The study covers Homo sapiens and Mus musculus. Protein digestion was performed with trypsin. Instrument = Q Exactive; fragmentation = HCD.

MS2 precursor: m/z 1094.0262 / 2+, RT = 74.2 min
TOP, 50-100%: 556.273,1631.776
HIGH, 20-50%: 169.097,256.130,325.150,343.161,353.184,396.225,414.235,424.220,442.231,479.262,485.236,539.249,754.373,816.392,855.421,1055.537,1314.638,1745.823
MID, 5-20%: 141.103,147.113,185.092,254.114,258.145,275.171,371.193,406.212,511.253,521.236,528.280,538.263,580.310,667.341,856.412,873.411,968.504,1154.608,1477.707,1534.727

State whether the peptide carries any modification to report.
Yes (carbamidomethylation on C10).

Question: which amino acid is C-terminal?
Lysine, K.

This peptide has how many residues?
A total of 21 residues.

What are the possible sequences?
APSSVNPGYC[Carbamidomethyl]VSLTSSTGFQK
Assignment confidence: confident

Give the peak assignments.
| m/z | ion |
|---|---|
| 147.11 | y(1) |
| 275.17 | y(2) |
| 479.26 | y(4) |
| 580.31 | y(5) |
| 667.34 | y(6) |
| 754.37 | y(7) |
| 855.42 | y(8) |
| 968.50 | y(9) |
| 1055.54 | y(10) |
| 1154.61 | y(11) |
| 1314.64 | y(12) |
| 1477.71 | y(13) |
| 1534.73 | y(14) |
| 1631.78 | y(15) |
| 816.39 | y(15)^2 |
| 1745.82 | y(16) |
| 169.10 | b(2) |
| 256.13 | b(3) |
| 343.16 | b(4) |
| 442.23 | b(5) |
| 556.27 | b(6) |
| 873.41 | b(9) |
| 258.15 | y(2)-NH3 |
| 325.15 | b(4)-H2O |
| 424.22 | b(5)-H2O |
| 538.26 | b(6)-H2O |
| 539.25 | b(6)-NH3 |
| 141.10 | a(2) |
| 414.24 | a(5) |
| 528.28 | a(6) |
| 185.09 | internal PS |
| 371.19 | internal PSSV |
| 485.24 | internal PSSVN |

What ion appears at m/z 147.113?
The peak at m/z 147.113 is the ion y(1), which here means the last residue (K), charge 1+.